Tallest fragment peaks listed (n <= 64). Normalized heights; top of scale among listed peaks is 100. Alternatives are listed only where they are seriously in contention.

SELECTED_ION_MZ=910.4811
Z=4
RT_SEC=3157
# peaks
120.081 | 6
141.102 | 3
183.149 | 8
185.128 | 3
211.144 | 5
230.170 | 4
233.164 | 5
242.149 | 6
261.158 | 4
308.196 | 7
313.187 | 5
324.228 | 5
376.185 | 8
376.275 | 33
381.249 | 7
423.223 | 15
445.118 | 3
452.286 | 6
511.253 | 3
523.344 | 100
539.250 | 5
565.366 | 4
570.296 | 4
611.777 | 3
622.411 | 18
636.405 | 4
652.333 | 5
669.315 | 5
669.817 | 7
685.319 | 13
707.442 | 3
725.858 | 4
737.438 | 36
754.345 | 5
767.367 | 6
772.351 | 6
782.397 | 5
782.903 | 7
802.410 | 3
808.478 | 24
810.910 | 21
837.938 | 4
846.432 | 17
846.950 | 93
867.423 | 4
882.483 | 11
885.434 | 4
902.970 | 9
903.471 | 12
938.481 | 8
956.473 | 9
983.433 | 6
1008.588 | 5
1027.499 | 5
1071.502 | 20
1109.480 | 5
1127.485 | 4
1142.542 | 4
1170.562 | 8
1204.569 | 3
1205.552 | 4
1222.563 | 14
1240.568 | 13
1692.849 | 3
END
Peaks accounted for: 120.081 F immonium | 183.149 LP-CO internal | 185.128 AI internal | 211.144 LP internal | 230.170 tag ion | 233.164 a_2 | 242.149 LGA internal | 261.158 b_2 | 308.196 PPI internal | 313.187 GAIA internal | 324.228 LPI internal | 376.185 b_3 | 376.275 y_1 | 381.249 PILG internal | 423.223 PPID internal | 452.286 PILGA internal | 511.253 a_4 | 523.344 y_2 | 539.250 b_4 | 565.366 PILGAI internal | 622.411 y_3 | 652.333 b_5 | 685.319 PPIDFD internal | 737.438 y_4 | 767.367 b_6 | 808.478 y_5 | 846.950 y_13++ | 983.433 b_8 | 1008.588 y_7 | 1109.480 b_10-H2O | 1127.485 b_10 | 1222.563 b_11-H2O | 1240.568 b_11
Top hit: LFDYLDDTGSLPILGAIAAPPIDFDSLADVFK[+229.1629]
Match confidence: fairly confident
Mods: a TMT 6/10/11-plex tag on K32
Chemical formula: C168[13C]4H261N34[15N]O51
Theoretical neutral mass: 3637.9010 Da
Error: -1.6 ppm
Cleavages seen: 15 of 31

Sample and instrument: Digest: trypsin. These are HCD spectra.